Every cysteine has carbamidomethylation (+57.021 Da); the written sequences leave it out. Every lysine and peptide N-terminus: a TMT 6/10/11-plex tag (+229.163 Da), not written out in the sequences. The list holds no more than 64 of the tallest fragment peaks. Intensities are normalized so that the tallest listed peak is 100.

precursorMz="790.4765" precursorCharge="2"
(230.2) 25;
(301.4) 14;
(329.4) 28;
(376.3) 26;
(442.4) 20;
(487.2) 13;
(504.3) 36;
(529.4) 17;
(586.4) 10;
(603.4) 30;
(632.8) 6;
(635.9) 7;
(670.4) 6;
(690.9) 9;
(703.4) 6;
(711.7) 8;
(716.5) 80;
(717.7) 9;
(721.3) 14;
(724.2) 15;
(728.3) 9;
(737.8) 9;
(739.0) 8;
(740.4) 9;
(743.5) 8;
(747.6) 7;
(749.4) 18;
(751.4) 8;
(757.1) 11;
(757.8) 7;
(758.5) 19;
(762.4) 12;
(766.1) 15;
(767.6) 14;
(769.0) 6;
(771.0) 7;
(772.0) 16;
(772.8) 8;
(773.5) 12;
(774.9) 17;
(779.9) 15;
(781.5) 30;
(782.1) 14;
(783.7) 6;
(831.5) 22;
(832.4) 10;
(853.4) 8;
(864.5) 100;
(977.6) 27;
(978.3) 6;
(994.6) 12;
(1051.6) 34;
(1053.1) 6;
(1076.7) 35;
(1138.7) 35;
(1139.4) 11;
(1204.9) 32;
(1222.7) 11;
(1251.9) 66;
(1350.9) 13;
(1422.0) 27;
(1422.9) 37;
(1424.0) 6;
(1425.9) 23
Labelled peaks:
m/z 301.4: a(1)
m/z 329.4: b(1)
m/z 376.3: y(1)
m/z 442.4: b(2)
m/z 504.3: y(2)
m/z 529.4: b(3)
m/z 586.4: b(4)
m/z 603.4: y(3)
m/z 716.5: y(4)
m/z 717.7: y(4) isotope
m/z 749.4: b(5)
m/z 781.5: parent-H2O++
m/z 831.5: y(5)
m/z 832.4: y(5) isotope
m/z 864.5: b(6)
m/z 977.6: b(7)
m/z 994.6: y(6)
m/z 1051.6: y(7)
m/z 1076.7: b(8)
m/z 1138.7: y(8)
m/z 1204.9: b(9)
m/z 1251.9: y(9)
Candidates: {"VLSGYDIVQK": "99%"}
Mods: only the fixed ones
Share of listed intensity explained: 58%
Bond coverage: 9 of 9
Precursor neutral mass: 1578.938 Da
Order not shown by the fragments: none

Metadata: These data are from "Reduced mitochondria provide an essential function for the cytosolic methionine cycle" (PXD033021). This one is from Paratrimastix pyriformis. Sample details: material: cells; tmt channels: differential centrifugation subcellular fractions (LOPIT). Cleaved with trypsin. Peptides were fragmented with CID and the spectra were recorded on Orbitrap Fusion. Fragment m/z values are accurate only to about 0.5.